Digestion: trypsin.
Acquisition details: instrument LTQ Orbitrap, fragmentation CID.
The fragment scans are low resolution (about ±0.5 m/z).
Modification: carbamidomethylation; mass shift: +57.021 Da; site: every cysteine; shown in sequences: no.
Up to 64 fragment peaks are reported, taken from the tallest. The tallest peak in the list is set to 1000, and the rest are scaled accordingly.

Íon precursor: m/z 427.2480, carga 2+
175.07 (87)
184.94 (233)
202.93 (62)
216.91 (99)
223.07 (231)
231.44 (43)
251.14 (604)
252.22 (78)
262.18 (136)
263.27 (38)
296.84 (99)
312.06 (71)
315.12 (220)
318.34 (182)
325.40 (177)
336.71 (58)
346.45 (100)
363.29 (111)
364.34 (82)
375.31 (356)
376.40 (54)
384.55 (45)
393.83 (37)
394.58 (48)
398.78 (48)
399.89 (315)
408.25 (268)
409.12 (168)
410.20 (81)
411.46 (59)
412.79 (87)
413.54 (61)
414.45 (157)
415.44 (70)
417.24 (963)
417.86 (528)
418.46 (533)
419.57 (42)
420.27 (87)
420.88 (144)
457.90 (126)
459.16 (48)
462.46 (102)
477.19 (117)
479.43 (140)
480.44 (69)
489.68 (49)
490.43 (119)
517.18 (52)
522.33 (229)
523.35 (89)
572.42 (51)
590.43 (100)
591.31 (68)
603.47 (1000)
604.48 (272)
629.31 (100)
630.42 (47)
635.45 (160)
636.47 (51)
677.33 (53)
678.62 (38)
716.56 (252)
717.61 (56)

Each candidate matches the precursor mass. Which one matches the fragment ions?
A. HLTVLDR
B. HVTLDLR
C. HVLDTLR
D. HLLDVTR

Answer: D (HLLDVTR). b and y ions matched in the spectrum: 4 for A, 2 for B, 3 for C and 8 for D.

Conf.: 98%
Fragment matches: 251.14 -> b2, 364.34 -> b3, 375.31 -> y3, 376.40 -> y3 isotope, 417.86 -> p-18^2, 479.43 -> b4, 490.43 -> y4, 603.47 -> y5, 604.48 -> y5 isotope, 716.56 -> y6, 717.61 -> y6 isotope